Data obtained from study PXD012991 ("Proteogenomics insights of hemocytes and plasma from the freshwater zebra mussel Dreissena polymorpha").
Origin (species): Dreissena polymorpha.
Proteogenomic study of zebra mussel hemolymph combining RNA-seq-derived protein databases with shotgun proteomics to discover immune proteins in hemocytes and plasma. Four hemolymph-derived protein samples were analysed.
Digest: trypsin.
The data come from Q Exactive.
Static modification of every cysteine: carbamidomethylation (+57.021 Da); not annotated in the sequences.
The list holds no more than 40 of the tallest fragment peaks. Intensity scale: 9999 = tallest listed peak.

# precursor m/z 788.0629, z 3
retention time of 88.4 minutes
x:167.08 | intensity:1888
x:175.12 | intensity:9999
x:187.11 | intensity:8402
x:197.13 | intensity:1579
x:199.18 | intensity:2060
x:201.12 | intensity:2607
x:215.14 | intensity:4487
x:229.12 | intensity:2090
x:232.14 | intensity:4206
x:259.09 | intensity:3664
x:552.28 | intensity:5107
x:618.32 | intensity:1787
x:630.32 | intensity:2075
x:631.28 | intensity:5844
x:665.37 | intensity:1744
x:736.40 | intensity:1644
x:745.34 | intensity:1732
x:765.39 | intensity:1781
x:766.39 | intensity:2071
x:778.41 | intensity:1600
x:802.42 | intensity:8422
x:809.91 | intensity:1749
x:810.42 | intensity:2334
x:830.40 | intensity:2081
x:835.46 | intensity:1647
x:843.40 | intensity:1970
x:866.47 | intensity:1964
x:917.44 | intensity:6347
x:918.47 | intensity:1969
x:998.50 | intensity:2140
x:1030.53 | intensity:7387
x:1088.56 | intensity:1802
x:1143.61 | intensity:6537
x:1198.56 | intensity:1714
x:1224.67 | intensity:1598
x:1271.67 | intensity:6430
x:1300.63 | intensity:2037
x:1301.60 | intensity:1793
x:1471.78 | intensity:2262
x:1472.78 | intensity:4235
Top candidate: SVEEWLM[+15.9949]SLQLLDHLETFR
How sure: 99%
Runners-up: nothing close
Modifications: oxidation on M7 | Chemical formula: C106H164N26O33S | Calculated monoisotopic mass: 2361.1675 Da | Explained intensity: 63% | From protein: SAM domain-containing protein (DPMN_014139, A0A9D4S2F3) | Protein positions: 411-429 | Organism: Dreissena polymorpha
Peak identities:
x:167.08 | intensity:1888 | id:none
x:175.12 | intensity:9999 | id:y1
x:187.11 | intensity:8402 | id:b2
x:197.13 | intensity:1579 | id:none
x:199.18 | intensity:2060 | id:none
x:201.12 | intensity:2607 | id:internal-SL
x:215.14 | intensity:4487 | id:none
x:229.12 | intensity:2090 | id:internal-VE
x:232.14 | intensity:4206 | id:none
x:259.09 | intensity:3664 | id:internal-EE
x:552.28 | intensity:5107 | id:y4
x:618.32 | intensity:1787 | id:none
x:630.32 | intensity:2075 | id:none
x:631.28 | intensity:5844 | id:b5
x:665.37 | intensity:1744 | id:y5
x:736.40 | intensity:1644 | id:y12++
x:745.34 | intensity:1732 | id:none
x:765.39 | intensity:1781 | id:none
x:766.39 | intensity:2071 | id:none
x:778.41 | intensity:1600 | id:none
x:802.42 | intensity:8422 | id:y6
x:809.91 | intensity:1749 | id:y13++
x:810.42 | intensity:2334 | id:none
x:830.40 | intensity:2081 | id:none
x:835.46 | intensity:1647 | id:none
x:843.40 | intensity:1970 | id:none
x:866.47 | intensity:1964 | id:y14++
x:917.44 | intensity:6347 | id:y7
x:918.47 | intensity:1969 | id:none
x:998.50 | intensity:2140 | id:none
x:1030.53 | intensity:7387 | id:y8
x:1088.56 | intensity:1802 | id:y17++
x:1143.61 | intensity:6537 | id:y9
x:1198.56 | intensity:1714 | id:none
x:1224.67 | intensity:1598 | id:none
x:1271.67 | intensity:6430 | id:y10
x:1300.63 | intensity:2037 | id:none
x:1301.60 | intensity:1793 | id:none
x:1471.78 | intensity:2262 | id:y12
x:1472.78 | intensity:4235 | id:none